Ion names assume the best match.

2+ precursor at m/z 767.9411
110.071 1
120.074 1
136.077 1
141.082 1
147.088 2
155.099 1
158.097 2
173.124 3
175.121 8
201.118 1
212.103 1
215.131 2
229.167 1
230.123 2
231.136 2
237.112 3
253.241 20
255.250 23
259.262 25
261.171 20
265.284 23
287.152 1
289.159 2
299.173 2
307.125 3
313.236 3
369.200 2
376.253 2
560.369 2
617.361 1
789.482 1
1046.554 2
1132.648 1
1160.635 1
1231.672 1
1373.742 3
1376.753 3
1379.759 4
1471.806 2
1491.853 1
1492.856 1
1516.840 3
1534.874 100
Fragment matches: 1534.874 parent | 175.121 y1 | 560.369 b3 | 376.253 b1 | 1046.554 y9 | 789.482 b5 | 617.361 y5 | 1132.648 b8
Best hit: (tmtpro)-AIATQELTVER
Estimated confidence: 0.90
Modifications: a TMTpro tag on the N-terminus
Elemental formula: C60[13C]7H116N16[15N]2O22
Calculated monoisotopic mass: 1533.8687 Da
Precursor mass error: -0.7 ppm
Explained intensity: 41%
Bonds covered: 7 of 10
Order not fixed by the main ion series: T4-Q5, L7-T8, V9-E10

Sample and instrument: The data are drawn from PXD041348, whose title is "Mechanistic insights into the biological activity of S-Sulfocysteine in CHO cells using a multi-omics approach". The sample comes from Cricetulus griseus. The enzyme used for digestion was trypsin. Mass spectrometer: timsTOF Pro.